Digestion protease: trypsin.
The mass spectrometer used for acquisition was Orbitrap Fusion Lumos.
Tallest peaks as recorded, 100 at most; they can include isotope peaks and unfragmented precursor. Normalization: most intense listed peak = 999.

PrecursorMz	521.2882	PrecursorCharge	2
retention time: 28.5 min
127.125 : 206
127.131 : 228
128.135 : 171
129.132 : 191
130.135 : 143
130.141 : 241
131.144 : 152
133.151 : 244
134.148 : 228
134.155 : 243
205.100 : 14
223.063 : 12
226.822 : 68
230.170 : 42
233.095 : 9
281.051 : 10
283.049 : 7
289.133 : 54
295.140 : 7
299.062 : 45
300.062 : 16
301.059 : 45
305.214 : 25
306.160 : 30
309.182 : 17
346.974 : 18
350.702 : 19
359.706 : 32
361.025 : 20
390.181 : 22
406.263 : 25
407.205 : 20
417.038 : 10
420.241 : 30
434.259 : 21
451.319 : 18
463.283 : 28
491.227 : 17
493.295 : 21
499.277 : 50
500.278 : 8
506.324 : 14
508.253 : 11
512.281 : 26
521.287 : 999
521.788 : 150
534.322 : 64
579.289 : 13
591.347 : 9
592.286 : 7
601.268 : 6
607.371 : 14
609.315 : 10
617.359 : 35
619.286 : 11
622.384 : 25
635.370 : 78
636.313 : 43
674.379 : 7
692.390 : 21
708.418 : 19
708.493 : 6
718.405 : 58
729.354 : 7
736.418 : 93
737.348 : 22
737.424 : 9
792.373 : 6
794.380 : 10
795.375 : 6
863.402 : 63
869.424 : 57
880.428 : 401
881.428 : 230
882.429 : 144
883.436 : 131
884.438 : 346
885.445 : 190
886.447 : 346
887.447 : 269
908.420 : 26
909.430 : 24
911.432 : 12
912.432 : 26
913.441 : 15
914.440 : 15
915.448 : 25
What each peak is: 306.160 y2, 407.205 y3, 508.253 y4, 579.289 y5, 636.313 y6, 406.263 b1, 463.283 b2, 534.322 b3, 635.370 b4, 736.418 b5, 289.133 y2-NH3, 390.181 y3-NH3, 491.227 y4-NH3, 619.286 y6-NH3, 617.359 b4-H2O, 718.405 b5-H2O, 506.324 a3, 607.371 a4, 708.418 a5, 512.281 precursor-H2O++, 521.287 precursor++, 305.214 intact tag, 127.125 tag reporter, 127.131 tag reporter, 128.135 tag reporter, 129.132 tag reporter, 130.135 tag reporter, 130.141 tag reporter, 131.144 tag reporter, 133.151 tag reporter, 134.148 tag reporter, 134.155 tag reporter, 521.788 precursor++ 13C, 737.424 b5 13C
Best hit: [TMTpro]-TGATTMR 0.99
Modified residues: a TMTpro tag on the N-terminus; Chemical formula: C36[13C]7H77N11[15N]2O14S; Error: +0.9 ppm; Intensity explained: 57%; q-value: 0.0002; Precursor neutral mass: 1040.562 Da; Residues whose order the peaks leave open: M6-R7